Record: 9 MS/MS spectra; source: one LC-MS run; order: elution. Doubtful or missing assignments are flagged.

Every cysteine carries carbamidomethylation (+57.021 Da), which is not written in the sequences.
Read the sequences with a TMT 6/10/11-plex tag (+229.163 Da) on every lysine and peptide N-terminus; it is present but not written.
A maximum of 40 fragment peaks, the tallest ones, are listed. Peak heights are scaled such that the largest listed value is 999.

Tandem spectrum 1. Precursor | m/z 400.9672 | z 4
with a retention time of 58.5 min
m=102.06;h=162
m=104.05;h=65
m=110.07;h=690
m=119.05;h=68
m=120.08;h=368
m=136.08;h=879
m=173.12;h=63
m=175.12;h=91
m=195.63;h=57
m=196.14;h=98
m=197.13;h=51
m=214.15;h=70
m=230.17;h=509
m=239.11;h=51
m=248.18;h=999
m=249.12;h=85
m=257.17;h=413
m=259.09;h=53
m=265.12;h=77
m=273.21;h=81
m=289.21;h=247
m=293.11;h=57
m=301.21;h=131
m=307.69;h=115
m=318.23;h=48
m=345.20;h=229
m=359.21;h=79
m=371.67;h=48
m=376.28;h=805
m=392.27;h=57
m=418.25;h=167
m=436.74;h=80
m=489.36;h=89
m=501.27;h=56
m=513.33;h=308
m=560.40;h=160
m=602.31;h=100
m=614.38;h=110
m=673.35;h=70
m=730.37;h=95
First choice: TSYEEFTHK as its M+1 isotope (fairly high, 95%)
Formula: C67[13C]8H112N14[15N]2O22
Monoisotopic mass: 1598.8346 Da
Intensity explained: 62%
Precursor neutral mass: 1599.840 Da (M+1 peak)
Order not fixed by the main ion series: T1-S2, Y3-F6
Labelled peaks:
ion	m/z
Imm-E	102.06
Imm-H	110.07
Imm-F	120.08
Imm-Y	136.08
whole tag	230.17
int(TH)	239.11
int(FT)	249.12
y2++	257.17
int(EE)	259.09
int(YE-CO)	265.12
int(YE)	293.11
y3++	307.69
y1	376.28
b2	418.25
y5-H2O++	436.74
y6-H2O++	501.27
y2	513.33
y3	614.38

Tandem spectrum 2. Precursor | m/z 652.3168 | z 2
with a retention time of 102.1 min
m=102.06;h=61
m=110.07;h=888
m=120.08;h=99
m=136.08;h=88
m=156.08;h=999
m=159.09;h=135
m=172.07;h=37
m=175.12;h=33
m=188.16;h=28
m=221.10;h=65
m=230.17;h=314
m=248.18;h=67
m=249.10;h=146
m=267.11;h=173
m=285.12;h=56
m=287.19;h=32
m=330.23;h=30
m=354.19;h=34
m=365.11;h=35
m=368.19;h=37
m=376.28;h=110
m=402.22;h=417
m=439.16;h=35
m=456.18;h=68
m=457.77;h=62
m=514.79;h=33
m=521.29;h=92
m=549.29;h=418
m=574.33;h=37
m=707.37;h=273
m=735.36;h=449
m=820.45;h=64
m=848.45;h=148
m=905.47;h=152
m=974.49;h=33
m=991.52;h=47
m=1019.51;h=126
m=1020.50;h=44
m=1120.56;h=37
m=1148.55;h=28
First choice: GDFWLGNEH (high, 99%)
Formula: C57[13C]4H83N14[15N]O17
Monoisotopic mass: 1302.6196 Da
Intensity explained: 85%
Precursor neutral mass: 1302.619 Da
Order not fixed by the main ion series: none
Labelled peaks:
ion	m/z
Imm-E	102.06
Imm-H	110.07
Imm-F	120.08
y1	156.08
Imm-W	159.09
int(GN)	172.07
whole tag	230.17
y2-H2O	267.11
y2	285.12
b1	287.19
b2	402.22
y4-NH3	439.16
y4	456.18
a3	521.29
b3	549.29
a4	707.37
b4	735.36
a5	820.45
b5	848.45
b6	905.47
a7	991.52
b7	1019.51
a8	1120.56
b8	1148.55

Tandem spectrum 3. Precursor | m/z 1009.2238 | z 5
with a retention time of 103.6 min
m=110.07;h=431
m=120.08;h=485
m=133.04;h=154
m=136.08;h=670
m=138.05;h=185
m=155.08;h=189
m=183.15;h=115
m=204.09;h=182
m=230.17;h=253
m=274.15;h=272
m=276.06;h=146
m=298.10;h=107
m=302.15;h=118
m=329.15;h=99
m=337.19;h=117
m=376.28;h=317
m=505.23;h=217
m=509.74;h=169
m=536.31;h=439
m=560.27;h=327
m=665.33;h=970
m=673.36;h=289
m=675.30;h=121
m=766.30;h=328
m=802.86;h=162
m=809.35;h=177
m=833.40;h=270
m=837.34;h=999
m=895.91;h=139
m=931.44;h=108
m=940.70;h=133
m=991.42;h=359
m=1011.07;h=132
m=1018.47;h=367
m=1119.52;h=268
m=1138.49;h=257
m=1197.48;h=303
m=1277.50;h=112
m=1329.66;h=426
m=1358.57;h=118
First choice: CDTCAPGFYGYPSCRPCDCHEAGTMASVCDPLTGQCHCK as its M+1 isotope (high, 99%)
Formula: C200[13C]8H316N58[15N]2O68S9
Monoisotopic mass: 5040.0809 Da
Intensity explained: 90%
Precursor neutral mass: 5041.083 Da (M+1 peak)
Order not fixed by the main ion series: C1-D2, T3-C4, P6-G7, Y9-G10, Y11-D18, H20-E21, A22-M25, S27-V28, C29-D30, P31-L32, G34-Q35
Labelled peaks:
ion	m/z
Imm-H	110.07
Imm-F	120.08
Imm-C(cam)	133.04
Imm-Y	136.08
int(PG)	155.08
whole tag	230.17
int(CD)	276.06
int(CH)	298.10
int(PGF)	302.15
y3++	337.19
y1	376.28
b2	505.23
y6++	509.74
y2	536.31
y7++	560.27
y9++	665.33
y3	673.36
b4	766.30
y11++	802.86
a5	809.35
y4	833.40
b5	837.34
y13++	895.91
y14++	931.44
b21+++	940.70
b7	991.42
y6	1018.47
y7	1119.52
b8	1138.49
b18++	1197.48
b19++	1277.50
y9	1329.66
b10	1358.57

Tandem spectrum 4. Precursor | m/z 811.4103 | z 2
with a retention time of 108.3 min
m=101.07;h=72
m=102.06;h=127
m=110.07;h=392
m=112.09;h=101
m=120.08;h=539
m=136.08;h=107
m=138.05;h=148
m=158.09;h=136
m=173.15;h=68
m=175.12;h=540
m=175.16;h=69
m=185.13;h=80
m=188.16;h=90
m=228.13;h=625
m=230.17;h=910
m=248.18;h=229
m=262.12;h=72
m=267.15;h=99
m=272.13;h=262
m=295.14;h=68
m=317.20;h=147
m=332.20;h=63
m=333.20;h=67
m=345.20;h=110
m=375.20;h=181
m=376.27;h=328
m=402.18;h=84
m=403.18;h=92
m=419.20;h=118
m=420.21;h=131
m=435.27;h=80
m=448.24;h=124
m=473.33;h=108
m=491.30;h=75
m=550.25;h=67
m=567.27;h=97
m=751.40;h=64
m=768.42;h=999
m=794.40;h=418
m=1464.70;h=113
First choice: SMAAEAEATREAR (very low, 30%); or SMFQCFN[Deamidated]TK (very low, 10%); or SMFQ[Deamidated]CFNTK (very low, 5%)
Precursor neutral mass: 1620.806 Da
Labelled peaks (top candidate):
ion	m/z
Imm-E	102.06
Imm-R-NH3	112.09
y1-NH3	158.09
y1	175.12
whole tag	230.17
b1	317.20
y3	375.20
b2	448.24

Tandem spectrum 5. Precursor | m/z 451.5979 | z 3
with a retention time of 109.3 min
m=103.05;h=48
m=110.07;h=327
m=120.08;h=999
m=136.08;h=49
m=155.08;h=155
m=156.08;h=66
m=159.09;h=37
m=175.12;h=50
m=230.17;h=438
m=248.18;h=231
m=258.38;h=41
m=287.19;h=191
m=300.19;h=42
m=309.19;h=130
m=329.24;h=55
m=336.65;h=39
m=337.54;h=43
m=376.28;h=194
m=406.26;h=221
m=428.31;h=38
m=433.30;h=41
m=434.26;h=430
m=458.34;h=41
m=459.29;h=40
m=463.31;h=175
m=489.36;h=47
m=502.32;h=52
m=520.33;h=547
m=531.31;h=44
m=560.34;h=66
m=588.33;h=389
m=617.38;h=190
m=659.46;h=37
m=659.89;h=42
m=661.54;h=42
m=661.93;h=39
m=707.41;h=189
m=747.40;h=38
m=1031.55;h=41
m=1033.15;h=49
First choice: GFPGFPGSK as its M+1 isotope (high, 99%)
Formula: C59[13C]8H100N12[15N]2O15
Monoisotopic mass: 1350.7702 Da
Intensity explained: 72%
Precursor neutral mass: 1351.772 Da (M+1 peak)
Order not fixed by the main ion series: none
Labelled peaks:
ion	m/z
Imm-F	120.08
int(PG)	155.08
whole tag	230.17
b1	287.19
y4-H2O++	300.19
y4++	309.19
y1	376.28
a2	406.26
b2	434.26
y2	463.31
y3-H2O	502.32
y3	520.33
b3	531.31
a4	560.34
b4	588.33
y4	617.38

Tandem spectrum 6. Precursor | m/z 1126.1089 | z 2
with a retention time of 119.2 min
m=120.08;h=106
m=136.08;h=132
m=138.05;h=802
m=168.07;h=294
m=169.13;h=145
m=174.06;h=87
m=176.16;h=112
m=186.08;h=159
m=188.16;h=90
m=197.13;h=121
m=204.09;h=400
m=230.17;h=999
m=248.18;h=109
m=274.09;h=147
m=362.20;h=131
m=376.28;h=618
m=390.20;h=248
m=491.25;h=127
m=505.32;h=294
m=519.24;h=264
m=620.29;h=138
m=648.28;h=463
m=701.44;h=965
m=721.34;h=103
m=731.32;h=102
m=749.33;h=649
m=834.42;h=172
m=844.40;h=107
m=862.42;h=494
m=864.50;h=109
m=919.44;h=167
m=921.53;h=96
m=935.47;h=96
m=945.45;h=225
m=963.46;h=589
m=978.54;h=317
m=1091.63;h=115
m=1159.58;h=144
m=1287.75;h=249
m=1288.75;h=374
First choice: CEETLTPVIGGYPVEK as its M+1 isotope (high, 99%)
Formula: C95[13C]8H166N20[15N]2O31S
Monoisotopic mass: 2249.2019 Da
Intensity explained: 78%
Precursor neutral mass: 2250.203 Da (M+1 peak)
Order not fixed by the main ion series: P7-V8, P13-V14
Labelled peaks:
ion	m/z
Imm-Y	136.08
int(PV-CO)	169.13
int(PV)	197.13
whole tag	230.17
a1	362.20
y1	376.28
b1	390.20
a2	491.25
y2	505.32
b2	519.24
a3	620.29
b3	648.28
y4	701.44
a4	721.34
b4-H2O	731.32
b4	749.33
a5	834.42
b5-H2O	844.40
b5	862.42
y5	864.50
y6	921.53
a6	935.47
b6-H2O	945.45
b6	963.46
y7	978.54
y8	1091.63
b8	1159.58
y10	1287.75
y10 isotope	1288.75

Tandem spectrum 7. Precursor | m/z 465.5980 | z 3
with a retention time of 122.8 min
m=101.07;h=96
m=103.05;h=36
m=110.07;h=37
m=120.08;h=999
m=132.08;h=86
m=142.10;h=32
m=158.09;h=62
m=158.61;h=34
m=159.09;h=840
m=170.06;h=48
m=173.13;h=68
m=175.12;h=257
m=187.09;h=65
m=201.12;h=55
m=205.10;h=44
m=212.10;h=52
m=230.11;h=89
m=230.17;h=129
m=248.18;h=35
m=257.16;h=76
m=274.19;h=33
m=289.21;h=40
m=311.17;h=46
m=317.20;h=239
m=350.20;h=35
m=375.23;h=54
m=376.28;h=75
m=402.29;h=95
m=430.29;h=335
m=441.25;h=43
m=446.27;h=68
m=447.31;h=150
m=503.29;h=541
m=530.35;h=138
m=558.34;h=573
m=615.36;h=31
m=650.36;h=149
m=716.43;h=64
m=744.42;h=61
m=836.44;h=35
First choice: SLQWFGATVR as its M+1 isotope (high, 99%)
Formula: C62[13C]4H101N16[15N]O16
Monoisotopic mass: 1392.7717 Da
Intensity explained: 87%
Precursor neutral mass: 1393.772 Da (M+1 peak)
Order not fixed by the main ion series: none
Labelled peaks:
ion	m/z
Imm-Q	101.07
Imm-F	120.08
y1-NH3	158.09
Imm-W	159.09
int(TV-CO)	173.13
y1	175.12
int(TV)	201.12
int(FG)	205.10
int(GAT-H2O)	212.10
int(GAT)	230.11
whole tag	230.17
y2-NH3	257.16
y2	274.19
a1	289.21
b1	317.20
y3	375.23
a2	402.29
b2	430.29
y4	446.27
y5	503.29
a3	530.35
b3	558.34
y6	650.36
a4	716.43
b4	744.42
y7	836.44

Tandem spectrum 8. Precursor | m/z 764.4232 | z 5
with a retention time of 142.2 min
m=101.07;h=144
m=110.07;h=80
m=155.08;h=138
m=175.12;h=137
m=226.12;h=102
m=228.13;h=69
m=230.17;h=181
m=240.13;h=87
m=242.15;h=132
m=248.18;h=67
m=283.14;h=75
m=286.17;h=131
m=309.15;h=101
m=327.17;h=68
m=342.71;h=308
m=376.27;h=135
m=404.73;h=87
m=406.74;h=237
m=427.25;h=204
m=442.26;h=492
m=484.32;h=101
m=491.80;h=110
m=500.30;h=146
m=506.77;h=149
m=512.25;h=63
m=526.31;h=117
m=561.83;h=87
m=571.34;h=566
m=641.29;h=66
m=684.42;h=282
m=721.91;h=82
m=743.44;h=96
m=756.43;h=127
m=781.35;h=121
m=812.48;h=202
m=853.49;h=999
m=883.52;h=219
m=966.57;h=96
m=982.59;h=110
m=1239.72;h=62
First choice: AQAALQAVSAVQSGNLSLPGATANEGTLLPGQSPVLR as its M+2 isotope (fairly high, 85%)
Formula: C162[13C]4H280N47[15N]O54
Monoisotopic mass: 3815.0744 Da
Intensity explained: 62%
Precursor neutral mass: 3817.080 Da (M+2 peak)
Order not fixed by the main ion series: A1-A3, S9-V11, Q12-L28, G31-S33, P34-L36
Labelled peaks:
ion	m/z
Imm-Q	101.07
int(PG)	155.08
y1	175.12
int(PGA)	226.12
int(VQ)	228.13
whole tag	230.17
int(LQ)	242.15
int(PGQ)	283.14
int(PGAT)	327.17
y8++	427.25
y4	484.32
b3	500.30
int(PGATAN)	512.25
b4	571.34
b5	684.42
y7	756.43
b6	812.48
y8	853.49
b7	883.52
y9	966.57
b8	982.59
b11	1239.72

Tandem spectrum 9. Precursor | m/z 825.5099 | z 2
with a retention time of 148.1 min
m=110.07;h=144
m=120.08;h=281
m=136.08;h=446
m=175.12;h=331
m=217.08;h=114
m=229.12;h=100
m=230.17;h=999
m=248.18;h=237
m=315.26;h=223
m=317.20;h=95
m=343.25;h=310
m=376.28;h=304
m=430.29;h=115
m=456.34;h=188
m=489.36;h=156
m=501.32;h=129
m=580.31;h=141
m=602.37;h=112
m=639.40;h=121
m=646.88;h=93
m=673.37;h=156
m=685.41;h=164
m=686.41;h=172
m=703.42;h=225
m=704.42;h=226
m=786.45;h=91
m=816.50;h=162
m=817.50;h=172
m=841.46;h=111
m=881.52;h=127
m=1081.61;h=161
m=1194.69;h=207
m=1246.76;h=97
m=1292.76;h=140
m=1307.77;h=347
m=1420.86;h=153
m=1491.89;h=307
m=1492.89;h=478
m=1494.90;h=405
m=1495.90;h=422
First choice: ILLAELEQLK with a sodium ion in place of a proton (+21.982 Da) (unlocalised) (fairly high, 90%)
Precursor neutral mass: 1649.005 Da
Labelled peaks:
ion	m/z
whole tag	230.17
a1	315.26
b1	343.25
y1	376.28
b2	456.34
y2	489.36
precursor-H2O++	816.50
y5	881.52
y7	1081.61
y8	1194.69
y9	1307.77

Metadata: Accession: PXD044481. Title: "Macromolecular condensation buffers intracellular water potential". Species: Mus musculus. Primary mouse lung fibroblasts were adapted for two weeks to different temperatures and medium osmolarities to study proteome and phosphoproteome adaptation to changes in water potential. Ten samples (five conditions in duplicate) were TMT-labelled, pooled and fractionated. The sample was digested using trypsin. MS instrument: Q Exactive | fragmentation: HCD.